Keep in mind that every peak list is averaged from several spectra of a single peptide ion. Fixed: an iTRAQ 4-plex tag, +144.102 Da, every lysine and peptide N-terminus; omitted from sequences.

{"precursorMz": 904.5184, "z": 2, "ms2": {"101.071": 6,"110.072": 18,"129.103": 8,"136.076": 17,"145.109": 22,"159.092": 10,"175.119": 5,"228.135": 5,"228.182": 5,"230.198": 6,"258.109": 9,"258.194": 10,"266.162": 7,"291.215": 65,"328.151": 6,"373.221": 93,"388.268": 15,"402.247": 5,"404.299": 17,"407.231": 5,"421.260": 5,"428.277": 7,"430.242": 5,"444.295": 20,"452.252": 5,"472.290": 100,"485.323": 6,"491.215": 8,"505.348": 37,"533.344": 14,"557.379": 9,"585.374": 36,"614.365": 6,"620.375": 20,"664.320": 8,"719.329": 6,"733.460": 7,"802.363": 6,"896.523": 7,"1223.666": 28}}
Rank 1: IDVIPTEYIDTIK - 99%
Chemical formula: C78[13C]6H138N16[15N]2O25
Intensity explained: 76%
Bond coverage: 10 of 12
Residues the ladder does not order: P5-E7
Explained peaks: 136.08: immonium Y | 145.11: tag ion | 230.20: a1 | 258.19: b1 | 291.22: y1 | 328.15: int(PTE) | 373.22: b2 | 404.30: y2 | 444.30: a3 | 472.29: b3 | 491.22: int(PTEY) | 505.35: y3 | 557.38: a4 | 585.37: b4 | 620.38: y4 | 719.33: int(PTEYID) | 733.46: y5 | 896.52: y6 | 1223.67: y9

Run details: The biological material was derived from Plasmodium falciparum. Peptides were fragmented with HCD.